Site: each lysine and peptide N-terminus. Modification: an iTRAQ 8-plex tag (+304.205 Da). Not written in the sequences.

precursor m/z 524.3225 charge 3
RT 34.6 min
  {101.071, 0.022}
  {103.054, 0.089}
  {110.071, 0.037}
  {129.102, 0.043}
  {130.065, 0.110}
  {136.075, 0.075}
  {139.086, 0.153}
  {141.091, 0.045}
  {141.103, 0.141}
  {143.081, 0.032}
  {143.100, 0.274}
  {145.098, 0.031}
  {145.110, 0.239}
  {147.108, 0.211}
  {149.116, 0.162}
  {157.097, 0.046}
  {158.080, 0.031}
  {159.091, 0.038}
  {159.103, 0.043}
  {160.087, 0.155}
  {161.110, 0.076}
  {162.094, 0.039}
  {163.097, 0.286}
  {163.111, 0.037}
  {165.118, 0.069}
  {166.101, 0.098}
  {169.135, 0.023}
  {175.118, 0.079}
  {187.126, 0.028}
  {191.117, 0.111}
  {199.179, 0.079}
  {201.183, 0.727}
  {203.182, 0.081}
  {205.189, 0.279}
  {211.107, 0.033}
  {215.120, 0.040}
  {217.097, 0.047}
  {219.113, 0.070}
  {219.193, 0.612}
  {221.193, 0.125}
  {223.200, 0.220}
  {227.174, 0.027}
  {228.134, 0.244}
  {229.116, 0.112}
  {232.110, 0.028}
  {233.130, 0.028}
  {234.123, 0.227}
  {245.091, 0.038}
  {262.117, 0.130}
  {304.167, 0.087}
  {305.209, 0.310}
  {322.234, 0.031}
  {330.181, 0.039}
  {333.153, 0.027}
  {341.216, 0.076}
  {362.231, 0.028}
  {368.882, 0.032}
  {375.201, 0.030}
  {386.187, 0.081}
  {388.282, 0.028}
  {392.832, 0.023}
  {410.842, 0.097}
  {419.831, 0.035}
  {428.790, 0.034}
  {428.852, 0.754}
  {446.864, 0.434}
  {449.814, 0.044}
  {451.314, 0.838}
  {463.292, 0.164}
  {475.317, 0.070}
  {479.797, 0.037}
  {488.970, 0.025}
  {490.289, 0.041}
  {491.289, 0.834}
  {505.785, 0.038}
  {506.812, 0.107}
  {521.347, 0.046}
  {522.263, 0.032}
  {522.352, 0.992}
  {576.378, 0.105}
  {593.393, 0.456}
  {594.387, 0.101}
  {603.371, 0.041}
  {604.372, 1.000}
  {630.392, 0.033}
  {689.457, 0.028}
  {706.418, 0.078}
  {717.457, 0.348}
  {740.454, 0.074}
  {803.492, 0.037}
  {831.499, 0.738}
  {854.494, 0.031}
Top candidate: WLLNFAAK
Reliability: near certain
PTMs: only the fixed ones
Elemental formula: C62[13C]14H119N17[15N]2O16
Theoretical neutral mass: 1569.9493 Da
Matched intensity: 42%
Cleavages seen: 7 of 7
Protein match: Long-chain-fatty-acid--CoA ligase (A0A3Q1G7D1)
Protein positions: 412-419
Assignments:
604.372,b2
522.352,y2
451.314,y1
491.289,b1
831.499,b4
593.393,y3
717.457,b3
305.209,cleaved tag
463.292,a1
576.378,a2
341.216,int LLN
740.454,y4
159.091,Imm-W
854.494,y5
375.201,int LNF
689.457,a3
333.153,int NFA

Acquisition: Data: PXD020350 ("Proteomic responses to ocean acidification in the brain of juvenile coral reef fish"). Sample species: Acanthochromis polyacanthus. Conditions of this sample: material: whole brain; time: juvenile, 5 weeks old; extract: protein, tryptic peptides, SCX fractionated; mixed channels: control and elevated CO2 (short-term, long-term, inter-generational) for sensitive and tolerant parental phenotypes. The proteins had been digested by trypsin. The peptides were measured on Q Exactive HF.